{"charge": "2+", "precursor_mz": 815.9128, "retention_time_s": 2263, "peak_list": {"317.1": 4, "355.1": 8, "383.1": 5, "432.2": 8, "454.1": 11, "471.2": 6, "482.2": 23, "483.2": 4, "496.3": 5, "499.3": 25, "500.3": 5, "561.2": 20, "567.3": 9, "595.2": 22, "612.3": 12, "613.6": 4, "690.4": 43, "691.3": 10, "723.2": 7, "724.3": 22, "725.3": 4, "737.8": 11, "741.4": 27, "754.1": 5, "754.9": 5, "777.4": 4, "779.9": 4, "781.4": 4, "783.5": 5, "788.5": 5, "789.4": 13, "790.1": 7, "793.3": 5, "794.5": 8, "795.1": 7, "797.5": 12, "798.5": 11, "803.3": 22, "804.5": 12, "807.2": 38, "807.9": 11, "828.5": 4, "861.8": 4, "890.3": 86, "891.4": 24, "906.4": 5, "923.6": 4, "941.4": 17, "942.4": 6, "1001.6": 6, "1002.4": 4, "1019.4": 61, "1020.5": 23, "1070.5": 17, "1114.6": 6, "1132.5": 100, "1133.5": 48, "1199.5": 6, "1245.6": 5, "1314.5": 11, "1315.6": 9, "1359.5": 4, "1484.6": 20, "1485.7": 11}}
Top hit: GVDNILESLEEDGIK
How sure: almost certain
Calculated monoisotopic mass: 1629.8097 Da | Precursor error: +0.8 ppm | Explained intensity: 82% | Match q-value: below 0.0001 | Protein: Glutathione biosynthesis bifunctional protein GshAB (gshAB, A0ABT5UR98) | Taxon: Eubacterium limosum | Residues the ladder does not order: G1-V2, G13-I14
Peak assignments: 1132.5 (y_10); 890.3 (y_8); 1019.4 (y_9); 1133.5 (y_10 isotope); 690.4 (y_6); 807.2 (precursor-18^2); 741.4 (b_7); 499.3 (b_5); 891.4 (y_8 isotope); 1020.5 (y_9 isotope); 482.2 (b_5-17); 595.2 (b_6-17); 724.3 (b_7-17); 803.3 (y_7); 1484.6 (b_14); 561.2 (y_5); 1070.5 (b_10); 941.4 (b_9); 612.3 (b_6); 1314.5 (b_12); 1485.7 (b_14 isotope); 737.8 (y_13^2); 691.3 (y_6 isotope); 567.3 (y_10^2); 1315.6 (b_12 isotope); 432.2 (y_4); 471.2 (a_5); 1199.5 (b_11); 1114.6 (y_10-18); 1001.6 (y_9-18); 942.4 (b_9 isotope); 1245.6 (y_11); 500.3 (b_5 isotope); 483.2 (b_5-17 isotope); 1359.5 (y_12); 725.3 (b_7-17 isotope); 317.1 (y_3); 828.5 (b_8)

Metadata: The sample comes from Eubacterium limosum. Experimental condition: strain: ATCC 8486; genome: CP019962.1; material: cells; treatment: gamma-butyrobetaine as growth substrate; dose: 50 mM; medium: defined anaerobic low salt medium. Digestion: trypsin. Analysis was carried out on Orbitrap Fusion. Fragment tolerance: 0.5 m/z.